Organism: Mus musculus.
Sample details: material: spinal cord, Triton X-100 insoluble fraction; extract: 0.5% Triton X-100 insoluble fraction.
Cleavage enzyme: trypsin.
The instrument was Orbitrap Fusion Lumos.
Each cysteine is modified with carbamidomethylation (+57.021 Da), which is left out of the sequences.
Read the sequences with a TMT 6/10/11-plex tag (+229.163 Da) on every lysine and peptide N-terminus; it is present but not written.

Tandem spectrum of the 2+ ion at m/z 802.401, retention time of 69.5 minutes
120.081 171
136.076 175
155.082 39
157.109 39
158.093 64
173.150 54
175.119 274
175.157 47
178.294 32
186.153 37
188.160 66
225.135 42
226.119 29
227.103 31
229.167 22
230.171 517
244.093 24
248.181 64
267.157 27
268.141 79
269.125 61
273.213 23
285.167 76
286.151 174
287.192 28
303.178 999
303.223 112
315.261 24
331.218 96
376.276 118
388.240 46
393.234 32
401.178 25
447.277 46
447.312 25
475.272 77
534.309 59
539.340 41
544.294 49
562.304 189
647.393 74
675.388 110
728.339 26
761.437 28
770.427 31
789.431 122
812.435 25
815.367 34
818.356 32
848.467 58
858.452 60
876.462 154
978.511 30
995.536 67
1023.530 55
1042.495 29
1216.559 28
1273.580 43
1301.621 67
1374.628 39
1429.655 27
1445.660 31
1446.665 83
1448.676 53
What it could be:
1) TGSSLNSFYDQR, confident
Molecular formula: C66[13C]4H107N18[15N]O24
Bond coverage: 10 of 11
Protein match: E3 SUMO-protein ligase RanBP2 (Ranbp2, Q9ERU9)
Location: 585-596
Measured neutral mass: 1602.787 Da
Residues whose order the peaks leave open: Y9-D10
Peak identities: 120.081 [imm F] | 136.076 [imm Y] | 157.109 [y1-H2O] | 158.093 [y1-NH3] | 175.119 [y1] | 230.171 [intact tag] | 244.093 [internal-DQ] | 285.167 [y2-H2O] | 286.151 [y2-NH3] | 303.178 [y2] | 303.223 [a1] | 331.218 [b1] | 388.240 [b2] | 401.178 [y3-NH3] | 447.277 [a3] | 475.272 [b3] | 534.309 [a4] | 544.294 [b4-H2O] | 562.304 [b4] | 647.393 [a5] | 675.388 [b5] | 728.339 [y5] | 761.437 [a6] | 789.431 [b6] | 815.367 [y6] | 848.467 [a7] | 858.452 [b7-H2O] | 876.462 [b7] | 995.536 [a8] | 1023.530 [b8] | 1042.495 [y8] | 1216.559 [y10] | 1273.580 [y11] | 1301.621 [b10]